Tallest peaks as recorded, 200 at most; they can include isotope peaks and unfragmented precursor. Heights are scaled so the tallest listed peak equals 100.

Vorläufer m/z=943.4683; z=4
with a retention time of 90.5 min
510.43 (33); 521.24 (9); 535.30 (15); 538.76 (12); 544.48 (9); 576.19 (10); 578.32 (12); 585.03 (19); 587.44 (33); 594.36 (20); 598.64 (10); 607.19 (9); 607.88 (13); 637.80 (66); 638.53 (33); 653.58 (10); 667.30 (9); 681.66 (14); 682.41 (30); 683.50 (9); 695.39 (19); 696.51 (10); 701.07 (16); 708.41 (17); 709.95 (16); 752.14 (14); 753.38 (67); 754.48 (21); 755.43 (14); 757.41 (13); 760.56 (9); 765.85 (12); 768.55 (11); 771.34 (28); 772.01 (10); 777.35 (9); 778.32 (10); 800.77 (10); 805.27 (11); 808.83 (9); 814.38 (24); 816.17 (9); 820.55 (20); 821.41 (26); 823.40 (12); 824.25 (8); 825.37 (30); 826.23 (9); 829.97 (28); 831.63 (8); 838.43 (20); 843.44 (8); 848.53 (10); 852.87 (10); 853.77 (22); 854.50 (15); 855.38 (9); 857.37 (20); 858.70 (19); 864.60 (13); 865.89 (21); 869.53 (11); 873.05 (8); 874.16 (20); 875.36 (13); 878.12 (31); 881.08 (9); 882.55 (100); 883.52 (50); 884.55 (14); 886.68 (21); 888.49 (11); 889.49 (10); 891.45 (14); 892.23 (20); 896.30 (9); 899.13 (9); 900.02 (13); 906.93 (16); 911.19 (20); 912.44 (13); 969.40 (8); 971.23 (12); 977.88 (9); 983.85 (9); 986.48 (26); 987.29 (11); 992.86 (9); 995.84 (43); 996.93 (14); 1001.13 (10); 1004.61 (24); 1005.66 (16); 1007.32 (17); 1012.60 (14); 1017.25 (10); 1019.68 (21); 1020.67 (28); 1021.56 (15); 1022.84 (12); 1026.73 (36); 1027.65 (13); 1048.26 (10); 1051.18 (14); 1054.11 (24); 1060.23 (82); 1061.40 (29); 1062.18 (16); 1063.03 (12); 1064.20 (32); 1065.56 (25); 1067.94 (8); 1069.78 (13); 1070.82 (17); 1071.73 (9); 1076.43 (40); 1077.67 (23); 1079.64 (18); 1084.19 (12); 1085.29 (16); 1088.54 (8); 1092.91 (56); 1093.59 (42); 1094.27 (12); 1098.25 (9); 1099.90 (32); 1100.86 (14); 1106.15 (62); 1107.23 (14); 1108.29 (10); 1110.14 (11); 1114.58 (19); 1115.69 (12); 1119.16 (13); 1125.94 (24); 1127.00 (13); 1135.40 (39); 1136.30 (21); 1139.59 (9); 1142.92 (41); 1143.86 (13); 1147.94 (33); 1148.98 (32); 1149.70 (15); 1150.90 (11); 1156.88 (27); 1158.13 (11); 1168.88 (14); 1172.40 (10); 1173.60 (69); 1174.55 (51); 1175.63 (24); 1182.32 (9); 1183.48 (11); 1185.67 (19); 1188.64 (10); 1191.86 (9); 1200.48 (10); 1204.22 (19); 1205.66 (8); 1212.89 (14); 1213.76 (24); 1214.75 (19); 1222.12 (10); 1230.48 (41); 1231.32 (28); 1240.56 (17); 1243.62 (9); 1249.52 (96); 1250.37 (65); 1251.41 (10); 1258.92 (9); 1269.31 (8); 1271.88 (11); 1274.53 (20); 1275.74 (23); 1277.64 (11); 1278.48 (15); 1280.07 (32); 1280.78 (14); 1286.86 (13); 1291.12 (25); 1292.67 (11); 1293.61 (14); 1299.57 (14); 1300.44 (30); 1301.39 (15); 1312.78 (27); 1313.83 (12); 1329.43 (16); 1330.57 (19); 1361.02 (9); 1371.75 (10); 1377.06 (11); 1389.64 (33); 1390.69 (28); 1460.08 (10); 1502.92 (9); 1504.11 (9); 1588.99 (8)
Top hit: GGITQHTGAYQVVFQGHIINFIDTPGHEAFTQMR, probability 0.99
Molecular formula: C169H252N48O49S
Monoisotopic mass: 3769.8423 Da
Precursor error: +0.5 ppm
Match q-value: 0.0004
Source protein: Translation initiation factor IF-2 (infB, Q5ZZV6)
Residues: 144-177
Fragment annotation:
510.43	y8^2
535.30	y4
587.44	y10^2
594.36	b6
637.80	y11^2
682.41	y5
683.50	y5 M+1
695.39	b7
696.51	b7 M+1
753.38	y6
754.48	y6 M+1
823.40	b9
825.37	y14^2
891.45	b17^2
986.48	b10
987.29	b10 M+1
995.84	y17^2
1004.61	b19^2
1060.23	y28^3
1064.20	y18^2
1076.43	y9
1092.91	y19^2
1114.58	b11
1115.69	b11 M+1
1135.40	b21^2
1173.60	y10
1174.55	y10 M+1
1191.86	b22^2
1230.48	y21^2
1249.52	b23^2
1274.53	y11
1280.07	y22^2
1389.64	y12
1390.69	y12 M+1

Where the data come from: Species in the dataset: Mesomycoplasma hyopneumoniae 232 and Mycoplasma feriruminatoris. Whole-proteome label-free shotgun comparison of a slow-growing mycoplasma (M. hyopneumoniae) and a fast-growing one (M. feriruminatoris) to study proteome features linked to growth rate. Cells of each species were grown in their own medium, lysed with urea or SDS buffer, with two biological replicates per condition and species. Conditions of this sample: strain: 232; material: cells; medium: Hayflick medium without glucose with 0.5% sodium pyruvate; time: 48 h growth. The protease used was trypsin. The measurements used LTQ Orbitrap Velos as the mass spectrometer and CID for fragmentation. Fragment tolerance: 0.5 m/z.